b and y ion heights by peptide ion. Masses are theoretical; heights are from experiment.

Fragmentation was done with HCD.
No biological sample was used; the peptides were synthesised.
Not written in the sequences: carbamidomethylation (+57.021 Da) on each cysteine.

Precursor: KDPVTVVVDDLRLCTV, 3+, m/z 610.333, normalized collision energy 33
118.086	33	y_1
219.134	44	y_2
244.129	25	b_2
271.153	1	b_5(2+)
320.687	4	b_6(2+)
341.182	1	b_3
370.221	12	b_7(2+)
379.165	7	y_3
419.755	3	b_8(2+)
440.250	12	b_4
492.249	2	y_4
541.298	24	b_5
640.366	100	b_6
648.350	17	y_5
669.375	16	b_12(2+)
725.917	9	b_13(2+)
739.435	60	b_7
761.434	32	y_6
805.932	17	b_14(2+)
838.503	4	b_8
856.456	9	b_15(2+)
876.461	22	y_7
953.530	2	b_9
991.488	52	y_8
1068.557	6	b_10
1090.556	25	y_9
1189.625	4	y_10

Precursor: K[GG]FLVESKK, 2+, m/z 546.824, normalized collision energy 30
147.113	41	y_1
275.208	14	y_2
362.240	28	y_3
390.214	21	b_2
491.282	37	y_4
503.298	33	b_3
590.351	48	y_5
602.366	23	b_4
703.435	100	y_6
731.409	13	b_5
818.441	8	b_6
850.503	50	y_7
946.536	9	b_7

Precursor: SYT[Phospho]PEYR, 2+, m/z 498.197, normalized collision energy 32
175.119	19	y_1
251.103	16	b_2
282.642	27	y_4(2+)
338.182	26	y_2
432.117	10	b_3
467.225	14	y_3
564.278	100	y_4

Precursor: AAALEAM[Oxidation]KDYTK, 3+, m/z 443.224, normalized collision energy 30
143.081	94	b_2
147.113	37	y_1
214.119	15	b_3
248.160	19	y_2
401.194	5	y_6(2+)
411.224	29	y_3
436.713	20	y_7(2+)
501.234	40	y_8(2+)
526.251	25	y_4
557.776	62	y_9(2+)
593.295	100	y_10(2+)
628.813	45	y_11(2+)
654.346	17	y_5
801.381	17	y_6
872.418	36	y_7
1001.461	42	y_8
1114.545	4	y_9

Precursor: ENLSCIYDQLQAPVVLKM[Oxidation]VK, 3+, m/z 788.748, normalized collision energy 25
147.113	2	y_1
244.093	42	b_2
357.177	15	b_3
367.236	2	y_6(2+)
393.217	2	y_3
444.209	6	b_4
465.296	15	y_8(2+)
500.815	10	y_9(2+)
521.312	3	y_4
564.844	6	y_10(2+)
604.240	4	b_5
621.386	6	y_11(2+)
634.396	4	y_5
685.415	9	y_12(2+)
717.324	4	b_6
733.464	3	y_6
742.929	28	y_13(2+)
824.461	100	y_14(2+)
880.387	3	b_7
881.003	51	y_15(2+)
929.585	21	y_8
961.018	58	y_16(2+)
1000.622	10	y_9
1004.534	85	y_17(2+)
1061.076	24	y_18(2+)
1118.097	1	y_19(2+)
1123.472	2	b_9
1128.681	6	y_10
1241.765	2	y_11
1369.824	1	y_12

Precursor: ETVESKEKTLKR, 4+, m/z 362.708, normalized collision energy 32
175.119	100	y_1
208.653	7	y_3(2+)
259.176	12	y_4(2+)
303.214	53	y_2
323.224	11	y_5(2+)
330.542	20	y_8(3+)
373.556	4	y_9(3+)
387.745	18	y_6(2+)
406.579	8	y_10(3+)
416.298	62	y_3
451.793	30	y_7(2+)
495.309	81	y_8(2+)
517.346	82	y_4
559.830	66	y_9(2+)
609.364	8	y_10(2+)
645.441	52	y_5
774.483	72	y_6
902.578	4	y_7
989.610	4	y_8

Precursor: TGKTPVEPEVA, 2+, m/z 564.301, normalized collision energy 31
159.076	6	b_2
189.123	46	y_2
243.140	2	b_5(2+)
287.171	11	b_3
318.166	3	y_3
357.195	6	b_7(2+)
388.219	24	b_4
405.721	28	b_8(2+)
415.219	52	y_4
470.243	34	b_9(2+)
485.272	3	b_5
519.777	9	b_10(2+)
544.261	3	y_5
584.340	22	b_6
713.383	90	b_7
740.383	4	y_7
810.436	3	b_8
841.430	4	y_8
939.478	100	b_9
969.525	2	y_9
1026.547	1	y_10
1038.547	2	b_10

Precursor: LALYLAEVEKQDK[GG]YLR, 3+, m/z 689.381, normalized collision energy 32
175.119	14	y_1
185.128	80	b_2
288.203	5	y_2
298.213	33	b_3
451.266	8	y_3
461.276	13	b_4
532.796	12	y_7(2+)
574.360	2	b_5
597.317	13	y_8(2+)
646.852	21	y_9(2+)
693.404	28	y_4
711.373	27	y_10(2+)
746.891	95	y_11(2+)
803.433	100	y_12(2+)
808.431	23	y_5
884.965	96	y_13(2+)
936.490	39	y_6
941.507	66	y_14(2+)
977.026	35	y_15(2+)
1064.585	28	y_7
1193.627	36	y_8
1292.696	17	y_9
1421.738	11	y_10
1492.775	12	y_11
1605.859	3	y_12

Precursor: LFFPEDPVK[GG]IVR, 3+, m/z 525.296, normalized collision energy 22
261.160	27	b_2
274.187	1	y_2
315.208	1	y_4(2+)
387.271	3	y_3
408.228	5	b_3
413.269	16	y_6(2+)
470.782	1	y_7(2+)
583.830	54	y_9(2+)
629.409	6	y_4
657.364	100	y_10(2+)
730.898	9	y_11(2+)
749.350	3	b_6
825.531	3	y_6
846.403	1	b_7
940.557	1	y_7
1166.653	1	y_9

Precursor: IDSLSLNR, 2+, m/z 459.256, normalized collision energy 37
175.119	45	y_1
229.118	41	b_2
289.162	9	y_2
316.150	14	b_3
402.246	13	y_3
489.278	75	y_4
602.362	20	y_5
629.350	3	b_6
689.394	100	y_6
804.421	72	y_7

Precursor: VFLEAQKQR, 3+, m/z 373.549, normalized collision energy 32
175.119	42	y_1
216.140	5	y_3(2+)
247.144	8	b_2
280.169	3	y_4(2+)
303.178	23	y_2
315.688	22	y_5(2+)
380.209	22	y_6(2+)
431.272	39	y_3
436.751	36	y_7(2+)
510.285	11	y_8(2+)
559.331	30	y_4
630.368	100	y_5
759.411	97	y_6
872.495	11	y_7

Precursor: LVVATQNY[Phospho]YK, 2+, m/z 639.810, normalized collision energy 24
147.113	3	y_1
213.160	89	b_2
310.176	4	y_2
312.228	31	b_3
383.265	11	b_4
448.681	9	y_6(2+)
484.200	5	y_7(2+)
484.313	4	b_5
533.734	61	y_8(2+)
553.206	5	y_3
583.268	5	y_9(2+)
667.249	14	y_4
795.307	5	y_5
896.355	55	y_6
967.392	78	y_7
1066.460	100	y_8
1165.529	4	y_9